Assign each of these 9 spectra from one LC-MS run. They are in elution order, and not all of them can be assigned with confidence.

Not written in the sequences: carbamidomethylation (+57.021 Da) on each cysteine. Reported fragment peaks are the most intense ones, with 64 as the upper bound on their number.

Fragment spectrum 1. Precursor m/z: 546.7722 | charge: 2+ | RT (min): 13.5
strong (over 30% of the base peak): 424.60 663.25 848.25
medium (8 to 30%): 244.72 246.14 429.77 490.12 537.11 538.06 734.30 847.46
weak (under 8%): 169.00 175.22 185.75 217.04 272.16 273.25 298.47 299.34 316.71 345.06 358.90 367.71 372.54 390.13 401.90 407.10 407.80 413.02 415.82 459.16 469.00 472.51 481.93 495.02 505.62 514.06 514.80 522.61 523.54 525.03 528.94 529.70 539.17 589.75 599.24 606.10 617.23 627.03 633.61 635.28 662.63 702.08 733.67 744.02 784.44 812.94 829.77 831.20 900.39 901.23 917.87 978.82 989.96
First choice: LMNAGM(ox)NVAR
Confidence in the match: secure, 99%
Other candidates: none close
Peak annotations:
  848.25 y(8)
  663.25 y(6)
  424.60 y(8)^2
  734.30 y(7)
  847.46 b(8)
  429.77 b(4)
  246.14 y(2)
  490.12 y(9)^2
  244.72 b(2)
  217.04 a(2)
  901.23 b(9)-NH3
  831.20 y(8)-NH3
  459.16 y(4)
  345.06 y(3)
  367.71 y(7)^2
  617.23 b(6)-NH3

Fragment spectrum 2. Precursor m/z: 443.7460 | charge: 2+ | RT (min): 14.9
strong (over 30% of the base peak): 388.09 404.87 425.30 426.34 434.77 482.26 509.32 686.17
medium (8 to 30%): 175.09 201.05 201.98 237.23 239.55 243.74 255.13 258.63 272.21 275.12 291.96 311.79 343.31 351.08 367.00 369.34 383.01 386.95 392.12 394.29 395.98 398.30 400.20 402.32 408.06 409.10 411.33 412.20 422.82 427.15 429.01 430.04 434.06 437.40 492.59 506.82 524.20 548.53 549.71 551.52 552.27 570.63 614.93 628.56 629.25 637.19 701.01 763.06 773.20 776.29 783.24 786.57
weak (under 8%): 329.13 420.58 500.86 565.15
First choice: LSGM(ox)PIPR
Confidence in the match: secure, 99%
Other candidates: none close
Peak annotations:
  482.26 y(4)
  686.17 y(6)
  434.77 precursor-H2O^2
  404.87 b(4)
  272.21 y(2)
  773.20 y(7)
  629.25 y(5)
  386.95 b(4)-H2O or y(7)^2
  175.09 y(1)
  201.05 b(2)

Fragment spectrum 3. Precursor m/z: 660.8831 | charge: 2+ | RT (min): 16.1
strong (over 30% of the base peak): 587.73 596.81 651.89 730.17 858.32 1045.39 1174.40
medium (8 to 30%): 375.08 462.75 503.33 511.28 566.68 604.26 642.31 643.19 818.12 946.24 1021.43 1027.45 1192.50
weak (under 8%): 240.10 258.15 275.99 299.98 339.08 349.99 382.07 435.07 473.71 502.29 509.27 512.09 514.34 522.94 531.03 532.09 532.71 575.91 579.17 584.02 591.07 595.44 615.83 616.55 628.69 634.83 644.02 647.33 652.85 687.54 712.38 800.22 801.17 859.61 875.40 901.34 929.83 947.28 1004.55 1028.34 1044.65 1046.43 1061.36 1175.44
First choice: LGEYKNLKVEK
Confidence in the match: secure, 99%
Other candidates: none close
Peak annotations:
  651.89 precursor-H2O^2
  1174.40 b(10)
  587.73 b(10)^2
  1045.39 b(9)
  730.17 y(6)
  858.32 y(7)
  604.26 y(10)^2
  818.12 b(7)
  566.68 y(9)-H2O^2
  1027.45 b(9)-H2O
  1021.43 y(8)
  946.24 b(8)
  511.28 y(8)^2
  462.75 b(4)
  503.33 y(4)
  375.08 y(3)
  435.07 a(4)
  275.99 y(2)
  299.98 b(3)
  591.07 b(5)
  712.38 y(6)-H2O
  801.17 b(7)-NH3
  1046.43 b(9) isotope
  1175.44 b(10) isotope
  947.28 b(8) isotope
  800.22 b(7)-H2O

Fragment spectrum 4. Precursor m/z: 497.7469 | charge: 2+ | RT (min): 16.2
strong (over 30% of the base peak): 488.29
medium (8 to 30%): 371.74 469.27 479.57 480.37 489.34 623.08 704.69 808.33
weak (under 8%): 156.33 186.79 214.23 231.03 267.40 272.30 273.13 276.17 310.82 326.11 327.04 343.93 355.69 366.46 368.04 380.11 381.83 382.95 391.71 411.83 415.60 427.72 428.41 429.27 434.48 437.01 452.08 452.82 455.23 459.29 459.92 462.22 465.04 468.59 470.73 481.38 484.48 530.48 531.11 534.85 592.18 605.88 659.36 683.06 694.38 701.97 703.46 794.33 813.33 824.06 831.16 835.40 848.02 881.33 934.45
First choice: ADNAYALEK
Confidence in the match: secure, 99%
Other candidates: none close
Peak annotations:
  488.29 precursor-H2O^2
  623.08 y(5)
  808.33 y(7)
  371.74 b(4)
  605.88 b(6)
  343.93 a(4)
  459.92 y(4)
  848.02 b(8)
  186.79 b(2)
  534.85 b(5)
  831.16 b(8)-NH3

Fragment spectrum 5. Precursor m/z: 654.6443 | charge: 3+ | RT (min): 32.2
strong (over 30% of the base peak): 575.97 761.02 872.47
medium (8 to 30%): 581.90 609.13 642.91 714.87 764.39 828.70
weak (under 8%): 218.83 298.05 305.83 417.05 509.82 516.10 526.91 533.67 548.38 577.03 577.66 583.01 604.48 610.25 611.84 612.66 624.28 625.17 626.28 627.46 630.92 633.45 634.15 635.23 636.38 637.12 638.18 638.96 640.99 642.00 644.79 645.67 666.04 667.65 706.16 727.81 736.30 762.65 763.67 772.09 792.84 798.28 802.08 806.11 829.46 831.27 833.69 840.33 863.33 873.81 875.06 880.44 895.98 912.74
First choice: AFSEVQM(ox)SGLWDEYKR
Confidence in the match: probable, 90%
Other candidates: none close
Peak annotations:
  872.47 y(14)^2
  575.97 y(14)-H2O^3
  714.87 y(11)^2
  764.39 y(12)^2
  828.70 y(13)^2
  581.90 y(14)^3
  642.00 y(10)-H2O^2
  863.33 y(14)-H2O^2

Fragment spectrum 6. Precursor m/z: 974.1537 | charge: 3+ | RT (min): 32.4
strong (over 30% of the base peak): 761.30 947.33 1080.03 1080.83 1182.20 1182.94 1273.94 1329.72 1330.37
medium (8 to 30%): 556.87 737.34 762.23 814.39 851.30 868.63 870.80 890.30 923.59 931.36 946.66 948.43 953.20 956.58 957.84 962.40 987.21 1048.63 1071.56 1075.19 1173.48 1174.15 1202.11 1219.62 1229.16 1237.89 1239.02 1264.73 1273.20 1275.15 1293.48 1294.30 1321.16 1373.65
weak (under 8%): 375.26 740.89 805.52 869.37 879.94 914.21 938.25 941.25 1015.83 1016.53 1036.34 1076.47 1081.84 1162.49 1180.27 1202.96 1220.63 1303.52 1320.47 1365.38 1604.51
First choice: ELNSLPADKVLIM(ox)CTGSQGEPM(ox)AALSR
Confidence in the match: secure, 99%
Other candidates: none close
Peak annotations:
  1080.83 b(20)^2
  761.30 y(7)
  1182.94 y(22)^2
  1330.37 b(25)^2
  947.33 y(9)
  1273.94 b(24)^2
  762.23 y(7) isotope
  890.30 y(8)
  814.39 y(15)^2
  1321.16 b(25)-H2O^2
  870.80 y(16)^2 or b(16)-H2O^2
  1071.56 b(20)-H2O^2
  1173.48 y(22)-H2O^2
  851.30 b(15)^2
  987.21 b(18)^2
  1264.73 b(24)-H2O^2
  931.36 y(26)^3
  948.43 y(9) isotope
  1373.65 b(26)^2
  1237.89 b(23)^2
  923.59 b(17)^2
  1229.16 b(23)-H2O^2
  1303.52 y(13)-NH3
  740.89 y(14)^2
  879.94 b(16)^2
  1015.83 b(19)^2
  375.26 y(3)
  1320.47 y(13)

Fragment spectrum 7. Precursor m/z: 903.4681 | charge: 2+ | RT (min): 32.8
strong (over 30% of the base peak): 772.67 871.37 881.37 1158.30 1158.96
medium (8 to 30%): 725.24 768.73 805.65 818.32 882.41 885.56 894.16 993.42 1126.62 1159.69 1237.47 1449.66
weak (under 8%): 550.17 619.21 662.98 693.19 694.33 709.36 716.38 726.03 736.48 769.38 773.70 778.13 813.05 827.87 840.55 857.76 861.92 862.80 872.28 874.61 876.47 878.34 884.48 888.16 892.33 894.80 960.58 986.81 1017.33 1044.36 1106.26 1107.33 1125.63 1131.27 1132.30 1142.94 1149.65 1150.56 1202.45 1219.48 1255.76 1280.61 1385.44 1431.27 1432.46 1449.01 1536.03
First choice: GLVSPDMLTNDIQM(ox)KK
Confidence in the match: probable, 95%
Other candidates: none close
Peak annotations:
  768.73 y(13)^2
  725.24 y(12)^2
  1237.47 y(10)
  1449.66 y(12)
  818.32 y(14)^2
  993.42 y(8)
  894.16 precursor-H2O^2
  892.33 y(7)
  550.17 y(4)
  619.21 y(10)^2
  778.13 y(6)
  1432.46 y(12)-NH3
  1219.48 y(10)-H2O

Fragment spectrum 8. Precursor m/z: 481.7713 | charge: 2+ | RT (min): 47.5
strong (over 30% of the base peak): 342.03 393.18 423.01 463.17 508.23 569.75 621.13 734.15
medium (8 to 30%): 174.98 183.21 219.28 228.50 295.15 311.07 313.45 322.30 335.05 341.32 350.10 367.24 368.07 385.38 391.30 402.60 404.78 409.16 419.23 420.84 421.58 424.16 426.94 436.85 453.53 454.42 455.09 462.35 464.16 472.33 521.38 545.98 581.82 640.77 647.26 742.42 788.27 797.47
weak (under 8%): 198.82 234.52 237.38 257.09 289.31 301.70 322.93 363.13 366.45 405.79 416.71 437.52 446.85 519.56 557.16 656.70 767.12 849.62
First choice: LDILDAFR
Confidence in the match: secure, 99%
Other candidates: none close
Peak annotations:
  734.15 y(6)
  621.13 y(5)
  508.23 y(4)
  393.18 y(3)
  342.03 b(3)
  322.30 y(2)
  788.27 b(7)
  174.98 y(1)
  311.07 y(5)^2
  455.09 b(4)

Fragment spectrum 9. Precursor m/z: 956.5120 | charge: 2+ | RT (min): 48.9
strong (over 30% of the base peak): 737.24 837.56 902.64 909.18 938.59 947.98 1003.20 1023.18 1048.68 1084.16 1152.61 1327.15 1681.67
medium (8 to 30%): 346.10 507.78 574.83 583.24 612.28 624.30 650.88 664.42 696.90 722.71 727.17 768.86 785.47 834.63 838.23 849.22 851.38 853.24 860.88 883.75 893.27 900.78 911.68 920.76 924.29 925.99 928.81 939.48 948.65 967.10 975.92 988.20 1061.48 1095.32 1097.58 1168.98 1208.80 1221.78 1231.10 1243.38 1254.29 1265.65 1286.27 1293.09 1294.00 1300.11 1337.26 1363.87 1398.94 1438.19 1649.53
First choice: DGVLQVILAPESAANGSTVA
Confidence in the match: uncertain, 60%
Other candidates: none close
Peak annotations:
  1003.20 y(11)
  909.18 b(9)
  838.23 b(8)
  612.28 b(6)

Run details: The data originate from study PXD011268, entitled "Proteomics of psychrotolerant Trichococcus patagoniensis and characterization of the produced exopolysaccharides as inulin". The analysed material came from Trichococcus patagoniensis. The protein sample was treated with trypsin for digestion. Tandem mass spectra were obtained on LTQ Orbitrap by means of CID fragmentation. MS2 resolution: low (0.5 m/z tolerance).